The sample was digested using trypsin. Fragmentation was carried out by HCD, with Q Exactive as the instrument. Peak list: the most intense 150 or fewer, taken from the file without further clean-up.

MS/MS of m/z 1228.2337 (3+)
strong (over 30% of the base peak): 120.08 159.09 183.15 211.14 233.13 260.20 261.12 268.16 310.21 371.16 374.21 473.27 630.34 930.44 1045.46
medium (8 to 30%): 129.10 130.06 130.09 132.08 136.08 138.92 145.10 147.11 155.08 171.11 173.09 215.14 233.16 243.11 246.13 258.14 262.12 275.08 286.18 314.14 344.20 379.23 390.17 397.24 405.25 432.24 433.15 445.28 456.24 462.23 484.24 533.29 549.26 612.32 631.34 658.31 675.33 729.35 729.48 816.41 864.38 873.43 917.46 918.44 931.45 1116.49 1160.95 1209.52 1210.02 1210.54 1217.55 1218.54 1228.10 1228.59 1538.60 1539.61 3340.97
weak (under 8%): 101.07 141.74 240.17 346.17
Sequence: ATIFNQAAQVWNHTFYWNC(cam)LTAN(deam)GGGEPTGDLK
Match probability: 0.90
Next best: none found
Modified residues: carbamidomethylation on C19 and deamidation on N23 | Chemical formula: C165H236N44O51S | Calculated mass: 3681.6947 Da | Error: -4.2 ppm | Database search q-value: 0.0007 | Measured neutral mass: 3681.679 Da | Residues the ladder does not order: A1-T2, F4-Q6, A7-L20, G26-E27, G30-D31
Fragment matches:
- imm. Q, 101.07
- imm. F, 120.08
- y1-H2O, 129.10
- y1-NH3, 130.09
- imm. Y, 136.08
- a2, 145.10
- y1, 147.11
- b2-H2O, 155.08
- imm. W, 159.09
- b2, 173.09
- int. TI, 215.14
- int. NQ, 243.11
- y5-H2O^2, 258.14
- y2, 260.20
- int. FN, 262.12
- b3-H2O, 268.16
- int. NC(cam), 275.08
- b3, 286.18
- int. NQA, 314.14
- int. PTGD, 371.16
- int. FNQ, 390.17
- y4, 432.24
- y5, 533.29
- y6, 630.34
- b6-NH3, 658.31
- b6, 675.33
- b7-NH3, 729.35
- y8, 816.41
- y9, 873.43
- y10, 930.44
- y10 M+1, 931.45
- y11, 1045.46
- y12, 1116.49
- y13, 1217.55
- y13 M+1, 1218.54